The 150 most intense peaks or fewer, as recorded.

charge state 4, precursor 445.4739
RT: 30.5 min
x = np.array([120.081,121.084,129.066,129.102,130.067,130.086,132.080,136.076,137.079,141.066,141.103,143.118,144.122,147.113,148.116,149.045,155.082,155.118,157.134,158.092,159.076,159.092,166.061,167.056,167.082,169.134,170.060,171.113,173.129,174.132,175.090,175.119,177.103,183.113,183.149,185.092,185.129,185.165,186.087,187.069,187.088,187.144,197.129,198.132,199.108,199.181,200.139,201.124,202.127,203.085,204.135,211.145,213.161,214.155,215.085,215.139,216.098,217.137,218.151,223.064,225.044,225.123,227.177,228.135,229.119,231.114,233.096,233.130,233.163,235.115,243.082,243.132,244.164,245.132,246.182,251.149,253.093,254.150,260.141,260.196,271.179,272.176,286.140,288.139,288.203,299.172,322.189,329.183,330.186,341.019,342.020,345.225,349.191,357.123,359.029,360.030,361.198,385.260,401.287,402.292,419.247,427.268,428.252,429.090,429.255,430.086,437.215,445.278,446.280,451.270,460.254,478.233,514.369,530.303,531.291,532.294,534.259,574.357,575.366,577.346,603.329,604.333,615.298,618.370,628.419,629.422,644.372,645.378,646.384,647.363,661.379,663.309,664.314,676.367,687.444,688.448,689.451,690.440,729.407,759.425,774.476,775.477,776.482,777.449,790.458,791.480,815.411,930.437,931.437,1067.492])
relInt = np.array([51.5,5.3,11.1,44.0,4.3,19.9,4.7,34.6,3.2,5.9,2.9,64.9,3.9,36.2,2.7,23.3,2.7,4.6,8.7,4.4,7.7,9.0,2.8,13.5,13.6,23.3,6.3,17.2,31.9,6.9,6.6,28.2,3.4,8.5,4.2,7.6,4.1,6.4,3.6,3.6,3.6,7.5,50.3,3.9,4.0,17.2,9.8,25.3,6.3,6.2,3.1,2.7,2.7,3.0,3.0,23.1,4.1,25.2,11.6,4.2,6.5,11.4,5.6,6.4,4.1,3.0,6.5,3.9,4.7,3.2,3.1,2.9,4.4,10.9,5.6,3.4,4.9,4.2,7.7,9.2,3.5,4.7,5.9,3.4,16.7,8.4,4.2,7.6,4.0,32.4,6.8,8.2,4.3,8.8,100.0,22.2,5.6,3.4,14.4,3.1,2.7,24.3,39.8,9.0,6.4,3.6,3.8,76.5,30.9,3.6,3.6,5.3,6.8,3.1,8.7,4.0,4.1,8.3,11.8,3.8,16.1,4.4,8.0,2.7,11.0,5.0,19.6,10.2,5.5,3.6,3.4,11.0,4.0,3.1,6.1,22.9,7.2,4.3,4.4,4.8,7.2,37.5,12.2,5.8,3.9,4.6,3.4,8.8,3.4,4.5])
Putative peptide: ELGLDAIHDTVHEMAK 90%
Modified residues: none
Monoisotopic mass: 1777.8669 Da
Precursor mass error: -0.2 ppm
Bonds covered: 9 of 15
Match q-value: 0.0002
Precursor neutral mass: 1777.866 Da
Order not shown by the fragments: E1-L2, G3-I7, T10-V11
Peaks accounted for: y1-H2O at 129.10, y1-NH3 at 130.09, y1 at 147.11, y1 13C at 148.12, y2-H2O at 200.14, y2-NH3 at 201.12, y2-NH3 13C at 202.13, a2 at 215.14, y2 at 218.15, b2-H2O at 225.12, b2 at 243.13, y3 at 349.19, y4 at 478.23, y9 2+ at 534.26, y5 at 615.30, y7 at 815.41, y8 at 930.44, y8 13C at 931.44, y9 at 1067.49

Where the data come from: Digested with trypsin. Precursors were fragmented using HCD; instrument: Q Exactive HF.